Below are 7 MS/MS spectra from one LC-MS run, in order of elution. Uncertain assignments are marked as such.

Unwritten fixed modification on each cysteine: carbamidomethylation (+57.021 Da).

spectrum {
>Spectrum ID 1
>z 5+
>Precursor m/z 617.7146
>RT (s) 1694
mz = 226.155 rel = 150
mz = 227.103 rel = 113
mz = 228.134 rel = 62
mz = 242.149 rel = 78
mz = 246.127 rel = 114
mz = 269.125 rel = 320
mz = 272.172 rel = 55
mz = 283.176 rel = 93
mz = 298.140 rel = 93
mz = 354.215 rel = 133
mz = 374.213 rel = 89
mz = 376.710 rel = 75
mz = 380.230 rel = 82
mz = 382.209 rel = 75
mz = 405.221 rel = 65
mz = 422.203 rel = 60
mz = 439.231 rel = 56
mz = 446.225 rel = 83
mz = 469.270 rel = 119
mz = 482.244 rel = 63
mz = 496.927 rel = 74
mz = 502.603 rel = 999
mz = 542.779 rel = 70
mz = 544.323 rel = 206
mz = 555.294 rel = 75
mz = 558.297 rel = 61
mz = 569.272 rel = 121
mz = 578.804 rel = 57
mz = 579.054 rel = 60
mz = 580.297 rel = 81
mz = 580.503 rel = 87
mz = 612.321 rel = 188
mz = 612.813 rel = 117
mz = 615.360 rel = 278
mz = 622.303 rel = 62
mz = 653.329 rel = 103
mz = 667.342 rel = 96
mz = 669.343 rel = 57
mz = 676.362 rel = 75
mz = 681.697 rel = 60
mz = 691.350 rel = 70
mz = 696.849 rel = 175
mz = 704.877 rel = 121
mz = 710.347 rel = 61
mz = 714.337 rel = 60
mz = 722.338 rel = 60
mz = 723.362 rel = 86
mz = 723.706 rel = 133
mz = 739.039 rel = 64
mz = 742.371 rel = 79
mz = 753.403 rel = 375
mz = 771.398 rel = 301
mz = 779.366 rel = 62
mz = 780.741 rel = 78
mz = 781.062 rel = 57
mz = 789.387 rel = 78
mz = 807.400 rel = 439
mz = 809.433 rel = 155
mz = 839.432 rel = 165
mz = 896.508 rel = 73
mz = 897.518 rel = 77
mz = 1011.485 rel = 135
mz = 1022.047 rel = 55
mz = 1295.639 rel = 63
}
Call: GEPGNIGFPGPKGPTGDPGKNGDKGHAGLAGAR with an M+1 precursor, probability 90%
Modified residues: none | Formula: C132H207N43O43 | Precursor neutral mass: 3083.537 Da (M+1 peak)
Marked peaks:
- int. PK, 226.155
- int. EP, 227.103
- int. NI, 228.134
- int. AGL, 242.149
- int. PGN, 269.125
- int. GPK, 283.176
- y4, 374.213
- y8^2, 376.710
- int. PGPK, 380.230
- int. PGNI, 382.209
- y9^2, 405.221
- int. PGNIG, 439.231
- y10^2, 469.270
- y16^3, 502.603
- y6, 544.323
- y12^2, 555.294
- int. PGKNGD, 569.272
- y31^5, 580.297
- y31^5+i, 580.503
- y13^2, 612.321
- y7, 615.360
- b14^2, 653.329
- y14^2, 676.362
- y15^2, 704.877
- b16-H2O^2, 723.362
- y24^3, 739.039
- y16^2, 753.403
- y25^3, 771.398
- y9, 809.433
- y18^2, 839.432
- y22-H2O^2, 1022.047

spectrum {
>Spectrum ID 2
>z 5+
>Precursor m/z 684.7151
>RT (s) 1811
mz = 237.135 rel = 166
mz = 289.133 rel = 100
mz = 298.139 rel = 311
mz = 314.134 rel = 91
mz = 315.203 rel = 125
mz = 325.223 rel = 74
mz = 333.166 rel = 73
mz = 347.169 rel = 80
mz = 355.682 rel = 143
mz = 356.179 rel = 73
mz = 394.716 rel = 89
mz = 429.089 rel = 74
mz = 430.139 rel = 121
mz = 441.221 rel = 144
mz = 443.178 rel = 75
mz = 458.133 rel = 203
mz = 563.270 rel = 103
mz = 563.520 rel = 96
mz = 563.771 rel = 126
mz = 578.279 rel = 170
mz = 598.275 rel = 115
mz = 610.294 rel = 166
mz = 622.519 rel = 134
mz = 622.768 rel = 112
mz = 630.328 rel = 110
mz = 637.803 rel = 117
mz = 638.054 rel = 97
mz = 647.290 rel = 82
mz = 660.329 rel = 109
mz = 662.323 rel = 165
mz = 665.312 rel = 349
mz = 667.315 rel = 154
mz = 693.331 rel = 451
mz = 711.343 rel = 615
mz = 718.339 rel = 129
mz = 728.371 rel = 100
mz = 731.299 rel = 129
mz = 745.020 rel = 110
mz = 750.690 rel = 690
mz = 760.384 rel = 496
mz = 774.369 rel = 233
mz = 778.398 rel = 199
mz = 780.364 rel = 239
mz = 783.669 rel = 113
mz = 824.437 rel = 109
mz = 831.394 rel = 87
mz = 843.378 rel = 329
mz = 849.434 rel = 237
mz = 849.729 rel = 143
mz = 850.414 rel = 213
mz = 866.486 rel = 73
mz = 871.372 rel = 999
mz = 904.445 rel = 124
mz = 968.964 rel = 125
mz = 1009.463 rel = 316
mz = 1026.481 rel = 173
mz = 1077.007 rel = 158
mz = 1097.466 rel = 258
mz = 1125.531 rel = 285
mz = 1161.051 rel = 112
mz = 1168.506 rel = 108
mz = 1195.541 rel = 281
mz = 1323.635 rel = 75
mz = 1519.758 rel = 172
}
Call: (+42.01)-NLREGTCPEAPTDECKPVKWCALSHHER, probability 90%
Modified residues: acetylation on the N-terminus | Formula: C143H223N45O47S3 | Precursor neutral mass: 3418.539 Da
Marked peaks:
- int. CK, 289.133
- int. PEA, 298.139
- int. PTD, 314.134
- int. KPV, 325.223
- y3, 441.221
- int. PTDE, 443.178
- y4, 578.279
- y9^2, 598.275
- y10^2, 662.323
- y5, 665.312
- y17^3, 718.339
- int. PTDECK, 731.299
- y18^3, 750.690
- y12^2, 760.384
- y19^3, 774.369
- y6, 778.398
- y13^2, 824.437
- y7, 849.434
- y21^3, 849.729
- y14^2, 904.445
- y15^2, 968.964
- y8, 1009.463
- y16^2, 1026.481
- y17^2, 1077.007
- y18^2, 1125.531
- y19^2, 1161.051
- y9, 1195.541
- y10, 1323.635
- y12, 1519.758

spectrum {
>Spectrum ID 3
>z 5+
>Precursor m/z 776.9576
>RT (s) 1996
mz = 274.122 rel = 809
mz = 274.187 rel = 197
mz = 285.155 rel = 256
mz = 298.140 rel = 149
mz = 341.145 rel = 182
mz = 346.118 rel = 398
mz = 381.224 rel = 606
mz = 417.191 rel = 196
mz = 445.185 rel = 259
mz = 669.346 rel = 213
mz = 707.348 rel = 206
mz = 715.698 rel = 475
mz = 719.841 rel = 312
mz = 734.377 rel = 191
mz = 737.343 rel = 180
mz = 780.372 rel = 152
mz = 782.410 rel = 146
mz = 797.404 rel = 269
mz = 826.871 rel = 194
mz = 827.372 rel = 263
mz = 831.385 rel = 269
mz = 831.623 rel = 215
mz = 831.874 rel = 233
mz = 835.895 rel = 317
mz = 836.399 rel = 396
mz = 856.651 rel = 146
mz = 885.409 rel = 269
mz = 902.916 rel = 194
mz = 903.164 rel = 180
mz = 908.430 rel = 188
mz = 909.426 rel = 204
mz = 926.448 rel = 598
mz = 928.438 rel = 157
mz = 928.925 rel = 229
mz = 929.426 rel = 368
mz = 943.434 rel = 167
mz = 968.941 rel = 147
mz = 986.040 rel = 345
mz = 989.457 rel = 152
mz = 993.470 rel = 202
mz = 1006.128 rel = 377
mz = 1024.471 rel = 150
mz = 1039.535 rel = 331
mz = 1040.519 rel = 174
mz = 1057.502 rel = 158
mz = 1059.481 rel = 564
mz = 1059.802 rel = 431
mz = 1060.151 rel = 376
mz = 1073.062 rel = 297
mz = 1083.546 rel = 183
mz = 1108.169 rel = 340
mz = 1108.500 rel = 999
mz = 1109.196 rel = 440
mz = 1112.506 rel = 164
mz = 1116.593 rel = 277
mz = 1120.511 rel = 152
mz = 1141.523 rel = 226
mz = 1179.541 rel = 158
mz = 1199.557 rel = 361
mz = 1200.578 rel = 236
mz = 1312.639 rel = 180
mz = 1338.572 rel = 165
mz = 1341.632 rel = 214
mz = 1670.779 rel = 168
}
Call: ICANVFCGAGRECAVTEKGEPTCLCIEQCKPHK with an M+1 precursor, probability 90%
Modified residues: only the fixed ones | Formula: C159H259N49O52S6 | Precursor neutral mass: 3879.752 Da (M+1 peak)
Marked peaks:
- b2, 274.122
- int. ANV, 285.155
- int. CAN, 346.118
- y3, 381.224
- int. QCK, 417.191
- int. CANV, 445.185
- y5, 669.346
- y6-NH3, 780.372
- y6, 797.404
- y13-NH3^2, 827.372
- y13^2, 835.895
- y13^2+i, 836.399
- y7-H2O, 908.430
- y7-NH3, 909.426
- y7, 926.448
- y15^2, 928.925
- y15^2+i, 929.426
- y8, 1039.535
- y17^2, 1057.502
- y28^3, 1108.169
- y28^3+i, 1108.500
- y9, 1199.557
- y10, 1312.639
- y13, 1670.779

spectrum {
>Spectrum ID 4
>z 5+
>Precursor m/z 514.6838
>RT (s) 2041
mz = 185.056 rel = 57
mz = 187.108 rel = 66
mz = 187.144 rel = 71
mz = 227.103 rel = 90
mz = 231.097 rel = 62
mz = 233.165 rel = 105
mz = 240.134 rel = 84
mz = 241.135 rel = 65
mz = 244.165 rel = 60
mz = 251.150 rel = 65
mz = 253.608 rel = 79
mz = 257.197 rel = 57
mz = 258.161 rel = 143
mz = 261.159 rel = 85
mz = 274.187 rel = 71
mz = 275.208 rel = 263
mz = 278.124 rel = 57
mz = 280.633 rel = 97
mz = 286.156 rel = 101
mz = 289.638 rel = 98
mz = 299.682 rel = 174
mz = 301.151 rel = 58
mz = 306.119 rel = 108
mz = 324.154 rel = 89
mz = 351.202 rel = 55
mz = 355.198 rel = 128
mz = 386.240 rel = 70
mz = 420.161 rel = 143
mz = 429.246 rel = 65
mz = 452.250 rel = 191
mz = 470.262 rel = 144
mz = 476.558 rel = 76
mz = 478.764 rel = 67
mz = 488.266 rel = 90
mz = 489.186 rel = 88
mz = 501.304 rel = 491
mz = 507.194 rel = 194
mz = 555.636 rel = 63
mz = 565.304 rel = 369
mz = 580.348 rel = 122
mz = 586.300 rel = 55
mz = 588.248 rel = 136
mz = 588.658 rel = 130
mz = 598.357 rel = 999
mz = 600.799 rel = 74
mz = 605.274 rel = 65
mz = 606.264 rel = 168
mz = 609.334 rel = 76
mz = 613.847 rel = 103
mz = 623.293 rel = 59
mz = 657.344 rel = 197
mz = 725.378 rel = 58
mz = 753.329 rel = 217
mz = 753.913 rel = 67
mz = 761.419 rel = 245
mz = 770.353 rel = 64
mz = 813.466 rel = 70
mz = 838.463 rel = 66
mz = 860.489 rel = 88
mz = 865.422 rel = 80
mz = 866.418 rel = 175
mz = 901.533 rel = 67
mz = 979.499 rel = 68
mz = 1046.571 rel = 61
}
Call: QGHNSVFLIKGDKVWVYPPEKK, probability 90%
Modified residues: none | Formula: C121H185N31O31 | Precursor neutral mass: 2568.383 Da
Marked peaks:
- int. SV, 187.108
- int. PE, 227.103
- int. FL-CO, 233.165
- b5-H2O^2, 253.608
- y2-H2O, 257.197
- int. VW-CO, 258.161
- int. FL, 261.159
- y2, 275.208
- int. VW, 286.156
- y5^2, 299.682
- int. NSV, 301.151
- b3-NH3, 306.119
- int. PPE, 324.154
- int. PEK, 355.198
- y3-H2O, 386.240
- b4-NH3, 420.161
- int. KGDK, 429.246
- int. PPEK, 452.250
- y4, 501.304
- b5-NH3, 507.194
- y5-H2O, 580.348
- y5, 598.357
- b6-H2O, 605.274
- b6-NH3, 606.264
- b6, 623.293
- b7-NH3, 753.329
- b14-NH3^2, 753.913
- y6, 761.419
- b7, 770.353
- y7, 860.489
- b8-NH3, 866.418
- b9-NH3, 979.499
- y8, 1046.571

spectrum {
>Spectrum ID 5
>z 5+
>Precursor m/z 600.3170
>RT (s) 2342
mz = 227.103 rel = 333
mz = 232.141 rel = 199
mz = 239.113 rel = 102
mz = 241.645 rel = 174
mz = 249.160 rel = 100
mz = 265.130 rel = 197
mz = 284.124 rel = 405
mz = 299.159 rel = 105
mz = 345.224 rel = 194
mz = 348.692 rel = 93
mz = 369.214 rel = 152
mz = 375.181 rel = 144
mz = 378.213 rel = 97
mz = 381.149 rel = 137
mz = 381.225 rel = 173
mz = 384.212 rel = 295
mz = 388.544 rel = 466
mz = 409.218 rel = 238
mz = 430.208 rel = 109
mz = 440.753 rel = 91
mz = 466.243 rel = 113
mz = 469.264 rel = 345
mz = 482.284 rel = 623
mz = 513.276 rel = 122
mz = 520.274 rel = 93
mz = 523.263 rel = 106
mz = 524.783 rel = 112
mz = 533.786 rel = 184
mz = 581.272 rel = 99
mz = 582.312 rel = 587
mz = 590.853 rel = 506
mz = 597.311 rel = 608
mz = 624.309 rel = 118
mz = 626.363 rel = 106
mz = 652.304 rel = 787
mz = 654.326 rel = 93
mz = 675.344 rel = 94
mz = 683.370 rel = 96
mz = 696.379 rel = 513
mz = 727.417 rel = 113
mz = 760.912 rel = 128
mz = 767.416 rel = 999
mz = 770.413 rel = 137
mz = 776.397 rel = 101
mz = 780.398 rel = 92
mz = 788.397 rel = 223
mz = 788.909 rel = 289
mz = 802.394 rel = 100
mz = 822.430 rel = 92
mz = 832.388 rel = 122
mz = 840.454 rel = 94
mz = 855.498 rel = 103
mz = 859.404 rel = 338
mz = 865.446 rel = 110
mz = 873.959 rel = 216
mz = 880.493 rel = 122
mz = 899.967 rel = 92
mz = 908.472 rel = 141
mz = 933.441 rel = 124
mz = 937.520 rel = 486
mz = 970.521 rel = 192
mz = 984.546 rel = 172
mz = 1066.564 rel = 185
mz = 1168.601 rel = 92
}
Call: ASLHGGEPTTIIRQDLGSPEGIAVDHLGR with an M+1 precursor, probability 90%
Modified residues: none | Formula: C128H210N40O43 | Precursor neutral mass: 2996.549 Da (M+1 peak)
Marked peaks:
- int. EP, 227.103
- y2, 232.141
- y4^2, 241.645
- int. GEP, 284.124
- y5^2, 299.159
- y3, 345.224
- y6^2, 348.692
- b8^2, 375.181
- int. HGGE, 381.149
- a4, 381.225
- y7^2, 384.212
- y11^3, 388.544
- b4, 409.218
- y8^2, 440.753
- b5, 466.243
- y9^2, 469.264
- y4, 482.284
- int. IRQD, 513.276
- b6, 523.263
- y10-H2O^2, 524.783
- y10^2, 533.786
- y11^2, 582.312
- y5, 597.311
- a7, 624.309
- b7, 652.304
- y6, 696.379
- y7, 767.416
- b15-NH3^2, 780.398
- b15^2, 788.909
- b9-H2O, 832.388
- b17-NH3^2, 865.446
- b17^2, 873.959
- y8, 880.493
- b18-H2O^2, 908.472
- b10-H2O, 933.441
- y9, 937.520
- y10, 1066.564

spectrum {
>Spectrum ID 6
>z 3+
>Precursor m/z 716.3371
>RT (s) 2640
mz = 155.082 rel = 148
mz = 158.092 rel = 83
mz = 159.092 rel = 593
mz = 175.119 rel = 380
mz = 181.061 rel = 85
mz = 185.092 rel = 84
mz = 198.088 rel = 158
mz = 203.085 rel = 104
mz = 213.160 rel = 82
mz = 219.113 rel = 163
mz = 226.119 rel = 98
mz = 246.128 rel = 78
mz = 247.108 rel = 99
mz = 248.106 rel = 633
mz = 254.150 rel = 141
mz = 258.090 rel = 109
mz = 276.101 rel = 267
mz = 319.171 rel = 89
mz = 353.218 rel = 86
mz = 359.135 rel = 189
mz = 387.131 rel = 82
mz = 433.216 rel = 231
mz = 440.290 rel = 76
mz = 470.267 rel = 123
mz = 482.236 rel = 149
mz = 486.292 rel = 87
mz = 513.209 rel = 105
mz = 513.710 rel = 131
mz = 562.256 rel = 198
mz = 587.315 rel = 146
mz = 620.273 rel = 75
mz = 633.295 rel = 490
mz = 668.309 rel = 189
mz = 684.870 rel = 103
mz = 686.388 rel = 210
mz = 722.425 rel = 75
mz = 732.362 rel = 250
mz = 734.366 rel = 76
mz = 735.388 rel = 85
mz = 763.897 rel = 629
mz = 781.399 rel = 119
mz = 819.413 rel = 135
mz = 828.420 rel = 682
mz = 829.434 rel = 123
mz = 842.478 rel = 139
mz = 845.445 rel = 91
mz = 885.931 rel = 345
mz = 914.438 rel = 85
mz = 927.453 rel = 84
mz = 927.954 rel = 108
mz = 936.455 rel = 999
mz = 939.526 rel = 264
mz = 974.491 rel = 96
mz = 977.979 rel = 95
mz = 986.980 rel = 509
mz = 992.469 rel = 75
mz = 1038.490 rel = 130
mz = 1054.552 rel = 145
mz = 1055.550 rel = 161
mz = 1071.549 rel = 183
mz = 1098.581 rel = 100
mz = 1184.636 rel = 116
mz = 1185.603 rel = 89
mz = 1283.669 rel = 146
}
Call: (+43.01)-MTTDEGTGGRGFLLWYSGR, probability 99%
Modified residues: carbamylation on the N-terminus | Formula: C93H139N27O30S | Precursor neutral mass: 2145.989 Da
Marked peaks:
- y1-NH3, 158.092
- Imm-W, 159.092
- y1, 175.119
- a2, 248.106
- b2-H2O, 258.090
- b2, 276.101
- y3, 319.171
- b3-H2O, 359.135
- y4, 482.236
- y5, 668.309
- y12^2, 684.870
- y13^2, 735.388
- y14^2, 763.897
- y6, 781.399
- y15-H2O^2, 819.413
- y15^2, 828.420
- y16^2, 885.931
- y17-H2O^2, 927.453
- y17-H2O^2+i, 927.954
- y17^2, 936.455
- y18-H2O^2, 977.979
- y18^2, 986.980
- y9, 1098.581

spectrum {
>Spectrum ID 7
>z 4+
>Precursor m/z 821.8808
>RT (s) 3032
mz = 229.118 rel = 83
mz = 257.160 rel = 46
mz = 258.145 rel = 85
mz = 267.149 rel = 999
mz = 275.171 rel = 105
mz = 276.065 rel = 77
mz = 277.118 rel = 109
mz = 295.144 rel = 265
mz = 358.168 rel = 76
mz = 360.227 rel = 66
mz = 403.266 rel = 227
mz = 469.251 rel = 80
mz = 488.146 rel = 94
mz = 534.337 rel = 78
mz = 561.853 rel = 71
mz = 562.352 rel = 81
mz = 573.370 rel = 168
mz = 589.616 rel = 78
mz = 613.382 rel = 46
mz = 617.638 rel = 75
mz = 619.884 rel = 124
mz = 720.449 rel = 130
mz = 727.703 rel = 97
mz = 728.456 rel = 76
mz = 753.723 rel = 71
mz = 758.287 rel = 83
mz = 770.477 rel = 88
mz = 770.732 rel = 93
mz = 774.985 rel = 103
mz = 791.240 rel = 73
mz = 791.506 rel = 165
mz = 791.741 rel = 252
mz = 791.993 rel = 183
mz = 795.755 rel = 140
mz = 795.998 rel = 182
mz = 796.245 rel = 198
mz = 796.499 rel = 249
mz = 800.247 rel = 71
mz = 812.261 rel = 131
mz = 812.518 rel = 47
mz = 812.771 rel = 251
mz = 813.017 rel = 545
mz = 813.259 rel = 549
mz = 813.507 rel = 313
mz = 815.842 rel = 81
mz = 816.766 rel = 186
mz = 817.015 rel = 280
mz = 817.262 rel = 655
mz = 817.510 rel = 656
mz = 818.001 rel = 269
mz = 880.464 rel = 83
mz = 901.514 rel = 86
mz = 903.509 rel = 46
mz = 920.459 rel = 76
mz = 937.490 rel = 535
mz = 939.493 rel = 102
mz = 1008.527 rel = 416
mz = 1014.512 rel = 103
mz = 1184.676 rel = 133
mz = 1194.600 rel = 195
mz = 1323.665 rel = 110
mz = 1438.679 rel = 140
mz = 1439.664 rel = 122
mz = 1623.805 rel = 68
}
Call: FFETCDLDNDKYIALDEWAGCFGIKQK with an M+1 precursor, probability 65%; FFETCDLDN(+0.98)DKYIALDEWAGCFGIKQK, probability 25%
Precursor neutral mass: 3283.494 Da (M+1 peak)
Marked peaks (best match):
- y2-H2O, 257.160
- y2-NH3, 258.145
- a2, 267.149
- y2, 275.171
- b2, 295.144
- y3, 403.266
- y8^2, 469.251
- y5, 573.370
- y7, 880.464
- y8-NH3, 920.459
- y8, 937.490
- y9, 1008.527
- y10, 1194.600
- y12, 1438.679

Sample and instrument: This sample is of Homo sapiens origin. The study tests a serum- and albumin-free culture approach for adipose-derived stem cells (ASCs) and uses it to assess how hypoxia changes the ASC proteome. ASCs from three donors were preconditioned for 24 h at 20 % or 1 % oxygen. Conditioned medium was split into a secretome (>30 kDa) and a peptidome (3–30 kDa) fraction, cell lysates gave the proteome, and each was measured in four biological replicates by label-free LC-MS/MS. Conditions of this sample: strain: primary adipose-derived stem cells; medium: StemPro E8 serum- and albumin-free medium; time: 24 h preconditioning; method: nanoUPLC C18 reversed phase, Q Exactive Plus, positive mode, label-free. The protease used was trypsin. Fragmentation type: HCD.